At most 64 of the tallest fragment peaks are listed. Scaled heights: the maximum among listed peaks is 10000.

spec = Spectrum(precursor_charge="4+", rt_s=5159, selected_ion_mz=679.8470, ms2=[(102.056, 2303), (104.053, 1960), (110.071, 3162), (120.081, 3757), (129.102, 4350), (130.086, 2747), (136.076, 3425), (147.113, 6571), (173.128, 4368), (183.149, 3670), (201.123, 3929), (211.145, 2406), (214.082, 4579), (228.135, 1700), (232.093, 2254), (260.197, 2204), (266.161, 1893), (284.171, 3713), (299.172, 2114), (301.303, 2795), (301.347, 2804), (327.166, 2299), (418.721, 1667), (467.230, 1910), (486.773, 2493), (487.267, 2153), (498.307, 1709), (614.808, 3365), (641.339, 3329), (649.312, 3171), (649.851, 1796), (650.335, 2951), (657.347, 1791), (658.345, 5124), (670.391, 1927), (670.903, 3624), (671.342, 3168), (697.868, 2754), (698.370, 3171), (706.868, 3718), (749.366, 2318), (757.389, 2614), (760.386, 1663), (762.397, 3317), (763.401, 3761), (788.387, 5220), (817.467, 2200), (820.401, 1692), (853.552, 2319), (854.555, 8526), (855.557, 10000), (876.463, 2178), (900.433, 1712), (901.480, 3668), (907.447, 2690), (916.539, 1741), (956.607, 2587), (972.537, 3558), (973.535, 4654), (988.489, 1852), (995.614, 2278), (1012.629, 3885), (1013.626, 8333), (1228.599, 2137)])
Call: VQRAVCMLSNTTAIAEAW[Dioxidation]ARLDHK (confidence 35%)
Measured neutral mass: 2715.359 Da
Explained peaks: 102.06 is imm(E) | 104.05 is imm(M) | 110.07 is imm(H) | 129.10 is y1-H2O | 130.09 is y1-NH3 | 147.11 is y1 | 228.14 is b2 | 266.16 is y2-H2O | 284.17 is y2 | 614.81 is y10++ | 657.35 is b6 | 671.34 is y11++ | 697.87 is y12-H2O++ | 698.37 is y12-H2O++ isotope | 706.87 is y12++ | 757.39 is y13++ | 788.39 is b7 | 901.48 is b8 | 988.49 is b9 | 1228.60 is y10

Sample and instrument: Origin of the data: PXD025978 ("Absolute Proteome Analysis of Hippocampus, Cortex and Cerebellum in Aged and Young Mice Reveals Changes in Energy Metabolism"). The biological material was derived from Mus musculus. The sample: strain: C57BL/10J; extract: SDS lysate, MED FASP LysC and trypsin digest. The peptides result from digestion with trypsin. The fragmentation method was HCD, and the measurements were made on Q Exactive HF.